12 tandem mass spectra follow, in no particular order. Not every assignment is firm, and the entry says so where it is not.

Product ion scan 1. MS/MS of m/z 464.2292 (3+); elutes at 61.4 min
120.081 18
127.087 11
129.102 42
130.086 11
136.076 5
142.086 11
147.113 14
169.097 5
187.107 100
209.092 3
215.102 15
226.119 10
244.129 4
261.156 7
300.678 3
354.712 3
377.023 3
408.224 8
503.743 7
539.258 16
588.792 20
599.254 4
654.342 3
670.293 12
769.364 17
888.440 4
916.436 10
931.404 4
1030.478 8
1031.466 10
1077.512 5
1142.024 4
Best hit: DVVAFH(+57.02)AADFNK
Est. probability: 0.60
Close rivals: DVVAFHAAD(+57.02)FNK (0.10)
Assignments, assuming the first: 120.081: Imm-F; 129.102: y1-H2O+; 130.086: y1-NH3+; 147.113: y1+; 187.107: a2+; 215.102: b2+; 244.129: y2-NH3+; 261.156: y2+; 408.224: y3+; 503.743: y8++; 539.258: y9++; 588.792: y10++; 1077.512: y9+

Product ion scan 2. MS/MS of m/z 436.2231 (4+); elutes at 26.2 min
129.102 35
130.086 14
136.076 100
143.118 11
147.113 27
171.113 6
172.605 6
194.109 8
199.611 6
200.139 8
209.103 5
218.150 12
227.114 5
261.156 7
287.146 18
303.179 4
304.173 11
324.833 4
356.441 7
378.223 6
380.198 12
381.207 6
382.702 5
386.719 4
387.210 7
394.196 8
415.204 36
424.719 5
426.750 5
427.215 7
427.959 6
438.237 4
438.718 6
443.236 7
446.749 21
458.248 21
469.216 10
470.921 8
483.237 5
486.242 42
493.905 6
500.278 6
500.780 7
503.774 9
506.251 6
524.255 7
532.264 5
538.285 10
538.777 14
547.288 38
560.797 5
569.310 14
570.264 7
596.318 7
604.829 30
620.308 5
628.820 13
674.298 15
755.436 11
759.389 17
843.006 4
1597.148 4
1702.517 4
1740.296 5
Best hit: (+43.01)-SRQAYSNHMRIHAK
Est. probability: 0.85
Explained intensity: 60%
Assignments: 129.102: y1-H2O+; 130.086: y1-NH3+; 136.076: Imm-Y; 147.113: y1+; 200.139: y2-H2O+; 209.103: internal-HA; 218.150: y2+; 287.146: b2+; 378.223: y6++; 387.210: a3+; 415.204: b3+; 438.237: y7-NH3++; 446.749: y7++; 458.248: a4+; 469.216: b4-NH3+; 486.242: b4+; 503.774: y8++; 538.285: y9-H2O++; 538.777: y9-NH3++; 547.288: y9++; 620.308: y10-NH3++; 628.820: y10++; 755.436: y6+

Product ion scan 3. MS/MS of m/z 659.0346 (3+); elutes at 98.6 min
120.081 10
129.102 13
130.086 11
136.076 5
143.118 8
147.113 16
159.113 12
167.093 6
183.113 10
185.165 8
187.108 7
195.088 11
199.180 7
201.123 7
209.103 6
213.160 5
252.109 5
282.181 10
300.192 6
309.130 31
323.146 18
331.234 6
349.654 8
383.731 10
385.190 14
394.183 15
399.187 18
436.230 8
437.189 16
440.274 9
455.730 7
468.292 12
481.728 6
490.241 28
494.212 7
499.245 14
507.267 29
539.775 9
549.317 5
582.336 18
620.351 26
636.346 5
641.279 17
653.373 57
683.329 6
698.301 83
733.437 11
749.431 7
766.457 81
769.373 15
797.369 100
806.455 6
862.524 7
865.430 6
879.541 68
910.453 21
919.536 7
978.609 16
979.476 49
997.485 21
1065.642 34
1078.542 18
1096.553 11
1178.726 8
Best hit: not identified

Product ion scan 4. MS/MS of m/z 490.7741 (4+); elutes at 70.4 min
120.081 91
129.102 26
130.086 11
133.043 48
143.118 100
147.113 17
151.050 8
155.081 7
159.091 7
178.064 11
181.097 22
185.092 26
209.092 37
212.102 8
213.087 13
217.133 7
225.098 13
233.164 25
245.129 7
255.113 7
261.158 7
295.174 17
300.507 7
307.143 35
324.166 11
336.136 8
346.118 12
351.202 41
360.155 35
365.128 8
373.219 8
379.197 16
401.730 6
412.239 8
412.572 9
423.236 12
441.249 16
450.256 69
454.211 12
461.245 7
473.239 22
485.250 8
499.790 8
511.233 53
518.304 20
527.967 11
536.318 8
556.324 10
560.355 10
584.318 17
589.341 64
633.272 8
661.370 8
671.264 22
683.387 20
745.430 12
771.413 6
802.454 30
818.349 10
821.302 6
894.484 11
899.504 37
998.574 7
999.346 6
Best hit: (-18.01)-EPGIFISHVVPGGVAARSGK
Est. probability: 0.65
Assignments: 120.081: Imm-F; 129.102: y1-H2O+; 130.086: y1-NH3+; 147.113: y1+; 155.081: internal-PG; 181.097: a2+; 209.092: b2+; 212.102: internal-PGG; 225.098: internal-SH; 233.164: internal-IF-CO; 261.158: internal-IF; 295.174: y6++; 300.507: y10+++; 324.166: internal-SHV; 351.202: a4+; 373.219: y8++; 379.197: b4+; 401.730: y9++; 412.239: y13+++; 412.572: y13+++ iso1; 423.236: internal-SHVV; 441.249: y14+++; 450.256: y10++; 485.250: internal-FISH; 499.790: y11++; 518.304: y5+; 527.967: y16+++; 589.341: y6+; 661.370: y14++; 745.430: y8+; 802.454: y9+; 899.504: y10+; 998.574: y11+

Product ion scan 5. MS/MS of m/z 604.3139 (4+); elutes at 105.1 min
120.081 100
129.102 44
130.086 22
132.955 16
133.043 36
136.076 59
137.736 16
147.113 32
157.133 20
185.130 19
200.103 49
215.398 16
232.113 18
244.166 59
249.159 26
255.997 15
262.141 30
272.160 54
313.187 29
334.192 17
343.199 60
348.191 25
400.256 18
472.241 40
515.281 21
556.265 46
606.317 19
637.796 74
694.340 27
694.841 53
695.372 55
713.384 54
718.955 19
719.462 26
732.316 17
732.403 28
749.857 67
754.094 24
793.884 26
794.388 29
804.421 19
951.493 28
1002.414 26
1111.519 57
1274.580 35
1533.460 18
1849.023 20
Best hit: TGKIDPTLAQLYC(+57.02)FVERSADK with an M+2 precursor
Est. probability: 0.99
Explained intensity: 67%
Assignments: 120.081: Imm-F; 129.102: y1-H2O+; 130.086: y1-NH3+; 133.043: Imm-C(cam); 136.076: Imm-Y; 147.113: y1+; 157.133: internal-LA-CO; 185.130: internal-LA; 200.103: internal-AQ; 262.141: y2+; 313.187: internal-LAQ; 348.191: b7-H2O++; 400.256: b4+; 515.281: b5+; 556.265: y9++; 637.796: y10++; 694.340: y11++; 694.841: y11++ iso1; 695.372: b7-H2O+; 713.384: b7+; 749.857: y12-NH3++; 793.884: y13++; 794.388: y13++ iso1; 804.421: y7+; 951.493: y8+; 1111.519: y9+; 1274.580: y10+

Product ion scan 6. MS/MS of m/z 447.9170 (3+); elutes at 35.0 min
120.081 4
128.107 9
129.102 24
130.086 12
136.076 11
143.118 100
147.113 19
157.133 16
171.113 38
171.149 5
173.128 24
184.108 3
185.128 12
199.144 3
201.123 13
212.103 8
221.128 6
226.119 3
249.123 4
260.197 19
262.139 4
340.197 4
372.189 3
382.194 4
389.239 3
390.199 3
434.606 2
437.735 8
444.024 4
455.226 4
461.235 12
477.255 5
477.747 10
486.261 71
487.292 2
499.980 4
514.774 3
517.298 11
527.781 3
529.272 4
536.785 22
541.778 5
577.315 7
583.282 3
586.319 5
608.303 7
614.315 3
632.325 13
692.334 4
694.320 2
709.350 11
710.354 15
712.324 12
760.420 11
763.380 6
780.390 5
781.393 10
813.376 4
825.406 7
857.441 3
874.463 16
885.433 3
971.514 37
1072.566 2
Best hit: AVVTPNKN(+0.98)GAELK
Est. probability: 0.99
Explained intensity: 73%
Assignments: 129.102: y1-H2O+; 130.086: y1-NH3+; 143.118: a2+; 147.113: y1+; 171.113: b2+; 171.149: internal-VV-CO; 173.128: internal-VT-CO; 184.108: internal-PN-CO; 199.144: internal-VV; 201.123: internal-VT; 212.103: internal-PN; 260.197: y2+; 340.197: internal-PNK; 372.189: internal-KN(+0.98)GA; 389.239: y3+; 437.735: y8++; 455.226: internal-PNKN(+0.98); 477.255: b10++; 477.747: y9-NH3++; 486.261: y9++; 517.298: y5+; 527.781: y10-H2O++; 536.785: y10++; 541.778: b11++; 577.315: y11-H2O++; 583.282: internal-PNKN(+0.98)GA; 586.319: y11++; 614.315: y6-H2O+; 632.325: y6+; 760.420: y7+; 857.441: y8-NH3+; 874.463: y8+; 971.514: y9+; 1072.566: y10+

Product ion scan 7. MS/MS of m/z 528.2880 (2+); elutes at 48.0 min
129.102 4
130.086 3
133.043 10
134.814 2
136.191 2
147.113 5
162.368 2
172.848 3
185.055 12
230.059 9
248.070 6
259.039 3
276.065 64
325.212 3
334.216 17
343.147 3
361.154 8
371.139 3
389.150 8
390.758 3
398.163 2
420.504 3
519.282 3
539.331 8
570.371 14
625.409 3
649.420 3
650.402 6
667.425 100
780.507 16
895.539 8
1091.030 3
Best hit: C(+57.02)DIPPRGLK
Est. probability: 0.99
Explained intensity: 82% | Peptide ends: one end was not made by the enzyme
Assignments: 129.102: y1-H2O+; 130.086: y1-NH3+; 133.043: a1+; 147.113: y1+; 248.070: a2+; 276.065: b2+; 334.216: y6++; 361.154: a3+; 371.139: b3-H2O+; 389.150: b3+; 390.758: y7++; 519.282: parent-H2O++; 570.371: y5+; 650.402: y6-NH3+; 667.425: y6+; 780.507: y7+; 895.539: y8+

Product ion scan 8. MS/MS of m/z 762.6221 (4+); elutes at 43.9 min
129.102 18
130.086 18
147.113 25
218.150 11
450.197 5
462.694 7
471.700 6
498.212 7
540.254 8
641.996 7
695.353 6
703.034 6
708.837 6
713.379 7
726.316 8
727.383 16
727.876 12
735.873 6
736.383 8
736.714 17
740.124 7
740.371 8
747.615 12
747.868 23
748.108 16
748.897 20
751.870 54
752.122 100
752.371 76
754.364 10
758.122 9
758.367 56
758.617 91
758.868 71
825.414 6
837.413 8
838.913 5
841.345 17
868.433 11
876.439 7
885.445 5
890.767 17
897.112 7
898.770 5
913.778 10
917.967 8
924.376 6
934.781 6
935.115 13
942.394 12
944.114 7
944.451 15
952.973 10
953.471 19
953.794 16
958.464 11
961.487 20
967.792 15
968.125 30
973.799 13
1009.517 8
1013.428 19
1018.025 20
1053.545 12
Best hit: unidentified

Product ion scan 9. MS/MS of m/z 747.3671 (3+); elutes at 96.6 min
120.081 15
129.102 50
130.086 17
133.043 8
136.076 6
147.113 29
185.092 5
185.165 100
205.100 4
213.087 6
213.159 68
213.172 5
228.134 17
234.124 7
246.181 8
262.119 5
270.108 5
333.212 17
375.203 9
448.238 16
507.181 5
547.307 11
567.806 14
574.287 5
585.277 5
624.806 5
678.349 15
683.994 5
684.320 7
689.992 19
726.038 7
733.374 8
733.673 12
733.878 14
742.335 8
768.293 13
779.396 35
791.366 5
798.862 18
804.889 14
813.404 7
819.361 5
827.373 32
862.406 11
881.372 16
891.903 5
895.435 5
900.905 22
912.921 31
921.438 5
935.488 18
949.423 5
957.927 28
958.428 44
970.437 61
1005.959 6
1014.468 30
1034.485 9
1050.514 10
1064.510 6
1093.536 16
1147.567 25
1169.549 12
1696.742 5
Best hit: LVINFGPSQDPDGVTMVDSVK, carrying a sodium ion in place of a proton (+21.982 Da) at an undetermined site
Est. probability: 0.90
Assignments: 120.081: Imm-F; 129.102: y1-H2O+; 130.086: y1-NH3+; 147.113: y1+; 185.092: internal-PS; 185.165: a2+; 213.087: internal-PD; 213.159: b2+; 228.134: internal-IN; 234.124: internal-NF-CO; 246.181: y2+; 262.119: internal-NF; 270.108: internal-PDG; 333.212: y3+; 375.203: internal-INF; 448.238: y4+; 547.307: y5+; 574.287: y11++; 678.349: y6+; 779.396: y7+; 798.862: y15++; 827.373: y16++; 891.903: y17-H2O++; 900.905: y17++; 935.488: y9+; 949.423: y18-NH3++; 957.927: y18++; 958.428: y18++ iso1; 1005.959: y19-NH3++; 1014.468: y19++; 1050.514: y10+; 1093.536: b10+; 1147.567: y11+

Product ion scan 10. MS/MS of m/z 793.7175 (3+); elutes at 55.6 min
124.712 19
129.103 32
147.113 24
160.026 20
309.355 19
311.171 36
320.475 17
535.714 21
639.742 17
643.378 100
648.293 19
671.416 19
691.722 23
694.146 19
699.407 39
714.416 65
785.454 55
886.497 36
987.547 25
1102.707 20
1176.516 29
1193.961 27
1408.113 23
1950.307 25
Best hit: KLSEAGLSC(+57.02)DDTN(+0.98)TTAAPNVSVK
Est. probability: 0.75
Close rivals: KLSEAGLSC(+57.02)DDTNTTAAPNVSVK with an M+1 precursor (0.10)
Assignments, assuming the first: 129.103: y1-H2O+; 147.113: y1+; 311.171: internal-PNV; 643.378: y6+; 699.407: b7+; 714.416: y7+; 785.454: y8+; 886.497: y9+; 987.547: y10+; 1176.516: b11+

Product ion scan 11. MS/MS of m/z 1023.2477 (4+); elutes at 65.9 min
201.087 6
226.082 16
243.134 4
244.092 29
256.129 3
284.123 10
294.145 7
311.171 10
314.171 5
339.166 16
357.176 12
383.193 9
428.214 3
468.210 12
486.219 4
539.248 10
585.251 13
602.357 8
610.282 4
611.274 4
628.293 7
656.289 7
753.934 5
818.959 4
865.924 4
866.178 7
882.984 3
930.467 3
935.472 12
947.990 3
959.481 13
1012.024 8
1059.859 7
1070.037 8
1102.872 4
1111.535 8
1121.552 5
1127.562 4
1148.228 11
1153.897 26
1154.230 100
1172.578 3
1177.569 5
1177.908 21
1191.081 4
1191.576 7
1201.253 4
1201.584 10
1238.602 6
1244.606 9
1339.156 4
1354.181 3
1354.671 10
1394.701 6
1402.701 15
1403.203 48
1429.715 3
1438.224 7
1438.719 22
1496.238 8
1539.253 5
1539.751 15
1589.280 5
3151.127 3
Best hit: ENIEAAPGEVSDAPPTKQDDEEEEGFVPVISHGRRPGK with an M+3 precursor
Est. probability: 0.50
Close rivals: ENIEAAPGEVSDAPPTKQ(+0.98)DDEEEEGFVPVISHGRRPGK with an M+2 precursor (0.35)
Assignments, assuming the first: 226.082: b2-H2O+; 244.092: b2+; 284.123: internal-PGE; 314.171: internal-IEA; 339.166: b3-H2O+; 357.176: b3+; 383.193: internal-PGEV; 428.214: internal-NIEA; 468.210: b4-H2O+; 486.219: b4+; 539.248: b5-H2O+; 585.251: internal-PGEVSD; 602.357: y11++; 610.282: b6-H2O+; 611.274: b6-NH3+; 628.293: b6+; 753.934: y14++; 882.984: y16++; 935.472: y25+++; 1012.024: y18++; 1121.552: y31+++; 1153.897: y32+++; 1154.230: y32+++ iso1; 1177.569: y33+++; 1177.908: y33+++ iso1; 1191.081: y21++; 1191.576: y21++ iso1; 1201.253: y34+++; 1201.584: y34+++ iso1; 1354.181: y24++; 1354.671: y24++ iso1; 1402.701: y25++; 1403.203: y25++ iso1; 1429.715: y26-NH3++; 1438.224: y26++; 1438.719: y26++ iso1; 1539.253: y28++; 1539.751: y28++ iso1

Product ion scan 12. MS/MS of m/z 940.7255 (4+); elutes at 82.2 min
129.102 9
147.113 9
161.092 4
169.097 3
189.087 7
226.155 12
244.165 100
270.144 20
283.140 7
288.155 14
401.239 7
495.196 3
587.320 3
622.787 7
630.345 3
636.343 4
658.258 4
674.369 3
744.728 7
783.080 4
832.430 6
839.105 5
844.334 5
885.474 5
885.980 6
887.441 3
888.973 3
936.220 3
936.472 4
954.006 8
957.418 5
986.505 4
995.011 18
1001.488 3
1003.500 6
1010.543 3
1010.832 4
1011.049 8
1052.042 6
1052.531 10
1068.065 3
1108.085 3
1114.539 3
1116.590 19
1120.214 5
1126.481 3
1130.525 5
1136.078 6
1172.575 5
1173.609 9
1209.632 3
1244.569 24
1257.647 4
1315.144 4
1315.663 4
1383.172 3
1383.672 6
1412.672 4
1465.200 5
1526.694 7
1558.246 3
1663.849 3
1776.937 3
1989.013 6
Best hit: TSVIWYHNENPANPDIHNTVRATLNGNVSLADPK with an M+2 precursor
Est. probability: 0.99
Explained intensity: 69%
Assignments: 129.102: y1-H2O+; 147.113: y1+; 161.092: a2+; 169.097: internal-PA; 189.087: b2+; 226.155: y2-H2O+; 244.165: y2+; 270.144: b3-H2O+; 283.140: internal-NPA; 288.155: b3+; 401.239: b4+; 495.196: internal-HNEN; 587.320: b5+; 622.787: b10++; 630.345: y6+; 636.343: y18+++; 744.728: y21+++; 885.474: y17++; 885.980: y17++ iso1; 887.441: b7+; 954.006: y18++; 1001.488: b8+; 1003.500: y28+++; 1010.543: y19++; 1011.049: y19++ iso1; 1068.065: y20++; 1108.085: y21-NH3++; 1116.590: y21++; 1130.525: b9+; 1173.609: y22++; 1244.569: b10+; 1257.647: y24++; 1526.694: b13+

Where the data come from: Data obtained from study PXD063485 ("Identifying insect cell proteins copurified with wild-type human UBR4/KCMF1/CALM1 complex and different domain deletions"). The sample derives from Trichoplusia ni. Recorded for this sample: strain: High Five cells; material: purified recombinant human UBR4/KCMF1/CALM1 complex with copurified insect proteins; extract: HisTrap affinity and size-exclusion purification. The proteins were cleaved with trypsin. These are HCD spectra acquired on Orbitrap Exploris 480.